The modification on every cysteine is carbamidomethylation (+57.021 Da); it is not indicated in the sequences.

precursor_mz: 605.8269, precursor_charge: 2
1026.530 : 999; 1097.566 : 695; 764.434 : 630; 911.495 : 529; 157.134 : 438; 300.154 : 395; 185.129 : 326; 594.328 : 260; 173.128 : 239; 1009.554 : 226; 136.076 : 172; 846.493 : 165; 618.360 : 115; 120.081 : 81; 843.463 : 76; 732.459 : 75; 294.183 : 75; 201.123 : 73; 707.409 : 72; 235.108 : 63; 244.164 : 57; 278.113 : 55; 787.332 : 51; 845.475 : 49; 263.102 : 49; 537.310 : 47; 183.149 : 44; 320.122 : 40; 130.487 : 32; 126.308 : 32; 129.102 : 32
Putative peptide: IADFGLSNVFK (confidence 99%)
PTMs: none | Error: -0.1 ppm | Cleavages seen: 7 of 10 | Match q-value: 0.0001
Ion assignments:
  1026.53 y9
  1097.57 y10
  764.43 y7
  911.50 y8
  157.13 a2
  300.15 b3
  185.13 b2
  594.33 y5
  173.13 internal LS-CO
  120.08 imm(F)
  294.18 y2
  201.12 internal LS
  707.41 y6
  235.11 internal DF-CO
  263.10 internal DF
  320.12 internal DFG
  129.10 y1-H2O

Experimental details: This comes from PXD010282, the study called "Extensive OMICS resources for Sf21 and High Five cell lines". Species listed for the study: Spodoptera frugiperda and Trichoplusia ni. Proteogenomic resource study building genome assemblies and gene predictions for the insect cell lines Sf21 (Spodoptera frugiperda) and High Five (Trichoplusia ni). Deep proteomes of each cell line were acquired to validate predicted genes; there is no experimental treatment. Proteolytic enzyme: trypsin. The software merged each recognised isotope cluster into one peak at charge 1.